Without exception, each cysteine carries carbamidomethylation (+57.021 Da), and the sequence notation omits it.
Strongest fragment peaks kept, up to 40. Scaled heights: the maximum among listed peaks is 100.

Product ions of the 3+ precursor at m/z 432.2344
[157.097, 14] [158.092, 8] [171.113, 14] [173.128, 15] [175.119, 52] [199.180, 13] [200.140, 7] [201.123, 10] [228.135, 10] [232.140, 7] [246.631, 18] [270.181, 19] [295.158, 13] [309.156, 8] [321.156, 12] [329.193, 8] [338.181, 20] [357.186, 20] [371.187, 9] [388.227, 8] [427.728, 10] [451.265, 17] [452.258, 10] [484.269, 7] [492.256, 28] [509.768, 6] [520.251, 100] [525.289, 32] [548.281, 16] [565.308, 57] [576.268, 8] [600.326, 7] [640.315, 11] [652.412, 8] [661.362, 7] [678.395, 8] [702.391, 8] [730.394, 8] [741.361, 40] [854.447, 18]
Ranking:
1. AREYPLNLYR, 0.99
PTMs: none
Elemental formula: C59H91N17O16
Calculated mass: 1293.6830 Da
Error: -1.2 ppm
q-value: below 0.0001
Measured neutral mass: 1293.681 Da
Order taken from the database: A1-E3
Ion assignments: [(520.251, "b4"), (565.308, "y4"), (175.119, "y1"), (492.256, "a4"), (357.186, "b3"), (338.181, "y2"), (451.265, "y3"), (548.281, "y4-NH3"), (321.156, "y2-NH3"), (158.092, "y1-NH3"), (678.395, "y5"), (702.391, "a6"), (329.193, "a3"), (309.156, "b5^2+"), (730.394, "b6"), (388.227, "y6^2+"), (661.362, "y5-NH3")]
Likely also present: GIGVLITDHNVR (3+, m/z 431.91): b2 171.113, b3 228.135, y4 525.289, y5 640.315, y6 741.361, y7 854.447

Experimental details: The study's record names Alteromonas macleodii and Ruegeria pomeroyi DSS-3. The digest was prepared with trypsin. Measured on Orbitrap Fusion.